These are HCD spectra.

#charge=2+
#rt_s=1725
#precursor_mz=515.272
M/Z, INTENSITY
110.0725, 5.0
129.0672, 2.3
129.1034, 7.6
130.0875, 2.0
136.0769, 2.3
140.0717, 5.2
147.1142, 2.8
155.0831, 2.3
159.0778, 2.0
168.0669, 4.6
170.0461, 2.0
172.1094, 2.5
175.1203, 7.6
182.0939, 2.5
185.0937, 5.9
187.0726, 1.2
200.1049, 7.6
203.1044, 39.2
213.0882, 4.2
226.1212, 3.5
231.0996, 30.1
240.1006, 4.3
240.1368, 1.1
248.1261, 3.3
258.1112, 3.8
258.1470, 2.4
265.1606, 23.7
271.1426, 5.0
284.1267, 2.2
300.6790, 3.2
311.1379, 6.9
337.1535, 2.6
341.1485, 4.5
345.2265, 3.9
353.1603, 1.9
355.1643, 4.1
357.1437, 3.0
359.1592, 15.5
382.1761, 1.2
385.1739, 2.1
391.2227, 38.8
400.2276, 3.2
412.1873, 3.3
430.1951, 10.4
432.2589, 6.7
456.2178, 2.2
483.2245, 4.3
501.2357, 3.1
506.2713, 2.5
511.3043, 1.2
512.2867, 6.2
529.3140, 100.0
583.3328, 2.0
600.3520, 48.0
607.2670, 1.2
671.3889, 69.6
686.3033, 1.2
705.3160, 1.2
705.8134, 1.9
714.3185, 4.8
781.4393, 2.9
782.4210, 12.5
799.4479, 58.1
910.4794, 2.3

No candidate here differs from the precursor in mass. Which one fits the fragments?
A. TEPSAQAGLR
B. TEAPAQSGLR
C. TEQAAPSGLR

Answer: C
Counting the matched b and y ions gives 5 for A, 6 for B and 14 for C.

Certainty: confident, 99%
Annotated peaks:
mz,ion
175.12,y1
345.23,y3
432.26,y4
529.31,y5
265.16,y5^2
600.35,y6
300.68,y6^2
671.39,y7
799.45,y8
400.23,y8^2
231.10,b2
359.16,b3
430.20,b4
501.24,b5
511.30,y5-18
512.29,y5-17
781.44,y8-18
782.42,y8-17
391.22,y8-18^2
910.48,y9-18
213.09,b2-18
341.15,b3-18
412.19,b4-18
483.22,b5-18
203.10,a2
506.27,precursor-18^2
172.11,int. QA-28
185.09,int. PS
200.10,int. QA
240.10,int. EQ-18
240.14,int. AAP
258.11,int. EQ
258.15,int. SGL
271.14,int. QAA